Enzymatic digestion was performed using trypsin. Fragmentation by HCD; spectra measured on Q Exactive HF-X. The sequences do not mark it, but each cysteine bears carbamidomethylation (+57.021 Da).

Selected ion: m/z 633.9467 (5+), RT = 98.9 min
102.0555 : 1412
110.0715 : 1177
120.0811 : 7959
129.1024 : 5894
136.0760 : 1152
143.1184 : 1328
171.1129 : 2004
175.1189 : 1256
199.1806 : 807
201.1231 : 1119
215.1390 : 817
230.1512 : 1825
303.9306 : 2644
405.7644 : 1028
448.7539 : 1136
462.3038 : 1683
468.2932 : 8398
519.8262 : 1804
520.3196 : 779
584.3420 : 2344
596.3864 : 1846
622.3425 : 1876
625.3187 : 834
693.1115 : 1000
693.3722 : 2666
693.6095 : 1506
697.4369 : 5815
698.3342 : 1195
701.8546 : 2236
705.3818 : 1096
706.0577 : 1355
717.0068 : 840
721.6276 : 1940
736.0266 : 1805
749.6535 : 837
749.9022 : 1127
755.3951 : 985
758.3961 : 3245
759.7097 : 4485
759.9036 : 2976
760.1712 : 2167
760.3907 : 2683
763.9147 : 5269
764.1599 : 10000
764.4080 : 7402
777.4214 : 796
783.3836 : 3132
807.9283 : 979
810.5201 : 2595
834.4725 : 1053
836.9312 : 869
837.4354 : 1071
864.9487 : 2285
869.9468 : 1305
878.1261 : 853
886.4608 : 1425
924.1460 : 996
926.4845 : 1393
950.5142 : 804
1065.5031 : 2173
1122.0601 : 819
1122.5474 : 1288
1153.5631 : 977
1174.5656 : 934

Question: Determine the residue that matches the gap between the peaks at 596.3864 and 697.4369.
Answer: The residue matching the gap of 101.0505 is threonine (T), residue mass 101.0477.

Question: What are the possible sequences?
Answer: IGILHENFQTLKVEDNFEDIITKPPVR
Reliability: 99%
Alternative assignments: none in contention

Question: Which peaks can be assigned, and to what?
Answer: 102.0555: imm E; 110.0715: imm H; 120.0811: imm F; 143.1184: a2; 171.1129: b2; 175.1189: y1; 405.7644: y7²⁺; 462.3038: y8²⁺; 468.2932: y4; 584.3420: y10²⁺; 596.3864: y5; 697.4369: y6; 705.3818: y18³⁺; 760.3907: b7-NH3; 777.4214: b7; 810.5201: y7; 836.9312: y14²⁺; 837.4354: y14²⁺+i; 878.1261: y22³⁺; 886.4608: y15²⁺; 926.4845: b16²⁺; 950.5142: y16²⁺; 1122.0601: b19²⁺

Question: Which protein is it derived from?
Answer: Cytoplasmic dynein 1 light intermediate chain 1 (Dync1li1, Q8R1Q8), residues 333 to 359.

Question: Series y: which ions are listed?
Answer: y1, y4, y5, y6, y7, y8, y10, y14, y15, y16, y18 and y22.

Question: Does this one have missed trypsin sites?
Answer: Yes, 1: after K12.